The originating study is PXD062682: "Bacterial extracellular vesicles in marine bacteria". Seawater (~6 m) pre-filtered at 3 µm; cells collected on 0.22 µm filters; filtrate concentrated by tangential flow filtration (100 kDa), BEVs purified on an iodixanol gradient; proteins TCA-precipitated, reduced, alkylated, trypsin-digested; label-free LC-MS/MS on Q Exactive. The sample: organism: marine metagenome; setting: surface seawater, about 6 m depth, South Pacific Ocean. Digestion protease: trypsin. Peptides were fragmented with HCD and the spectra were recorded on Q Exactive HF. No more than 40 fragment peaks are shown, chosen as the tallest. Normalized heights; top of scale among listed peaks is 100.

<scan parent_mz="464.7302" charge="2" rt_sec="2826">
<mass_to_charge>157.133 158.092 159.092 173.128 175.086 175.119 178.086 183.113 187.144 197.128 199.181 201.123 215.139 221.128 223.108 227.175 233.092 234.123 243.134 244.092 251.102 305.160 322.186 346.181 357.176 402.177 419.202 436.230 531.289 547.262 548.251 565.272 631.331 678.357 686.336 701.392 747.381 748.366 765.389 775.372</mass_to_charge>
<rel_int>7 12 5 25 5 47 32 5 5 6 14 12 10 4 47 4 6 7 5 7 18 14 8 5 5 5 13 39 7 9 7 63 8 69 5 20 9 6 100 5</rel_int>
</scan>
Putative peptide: YSIENFR, probability 99%
Mods: none
Molecular formula: C42H61N11O13
Calculated monoisotopic mass: 927.4450 Da
Mass error: +0.9 ppm
Bonds covered: 6 of 6
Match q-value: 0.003
Order taken from the database: none
Assigned peaks:
* 158.092 = y1-NH3
* 173.128 = internal-SI-CO
* 175.119 = y1
* 183.113 = internal-SI-H2O
* 201.123 = internal-SI
* 215.139 = internal-IE-CO
* 223.108 = a2
* 233.092 = b2-H2O
* 243.134 = internal-IE
* 244.092 = internal-EN
* 251.102 = b2
* 305.160 = y2-NH3
* 322.186 = y2
* 357.176 = internal-IEN
* 419.202 = y3-NH3
* 436.230 = y3
* 547.262 = y4-H2O
* 548.251 = y4-NH3
* 565.272 = y4
* 678.357 = y5
* 747.381 = y6-H2O
* 748.366 = y6-NH3
* 765.389 = y6